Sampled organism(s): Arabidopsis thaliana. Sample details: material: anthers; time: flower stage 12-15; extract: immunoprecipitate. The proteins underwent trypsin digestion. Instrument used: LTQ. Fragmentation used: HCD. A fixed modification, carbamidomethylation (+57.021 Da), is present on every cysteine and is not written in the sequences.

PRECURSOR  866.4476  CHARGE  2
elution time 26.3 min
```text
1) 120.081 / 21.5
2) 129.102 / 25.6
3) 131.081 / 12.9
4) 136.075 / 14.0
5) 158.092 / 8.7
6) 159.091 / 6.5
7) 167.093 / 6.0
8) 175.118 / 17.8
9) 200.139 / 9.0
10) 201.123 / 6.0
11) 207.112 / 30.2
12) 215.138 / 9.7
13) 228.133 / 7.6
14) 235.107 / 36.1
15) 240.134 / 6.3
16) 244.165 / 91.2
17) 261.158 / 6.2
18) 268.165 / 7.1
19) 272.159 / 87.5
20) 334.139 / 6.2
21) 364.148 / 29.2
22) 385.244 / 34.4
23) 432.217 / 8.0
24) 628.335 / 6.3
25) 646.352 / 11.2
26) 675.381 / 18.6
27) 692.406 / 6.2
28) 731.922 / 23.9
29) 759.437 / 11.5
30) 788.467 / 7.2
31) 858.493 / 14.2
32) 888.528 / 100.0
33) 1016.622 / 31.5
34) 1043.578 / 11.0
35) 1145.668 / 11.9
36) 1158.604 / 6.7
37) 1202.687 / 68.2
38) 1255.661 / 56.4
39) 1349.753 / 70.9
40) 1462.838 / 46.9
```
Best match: SFELPDGQVITIGAER, 99%
Mods: none; Elemental formula: C76H122N20O26; Mass error: -1.9 ppm; Share of listed intensity explained: 39%; Bond coverage: 10 of 15; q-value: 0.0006; Stretches of unproven order: S1-F2, G7-Q8, T11-I12, G13-E15
Annotated peaks:
120.081  imm F
158.092  y(1)-NH3
175.118  y(1)
207.112  a(2)
235.107  b(2)
272.159  internal TIG
364.148  b(3)
385.244  internal ITIG
432.217  y(4)
628.335  y(12)++
646.352  y(6)
759.437  y(7)
858.493  y(8)
1043.578  y(10)
1158.604  y(11)
1255.661  y(12)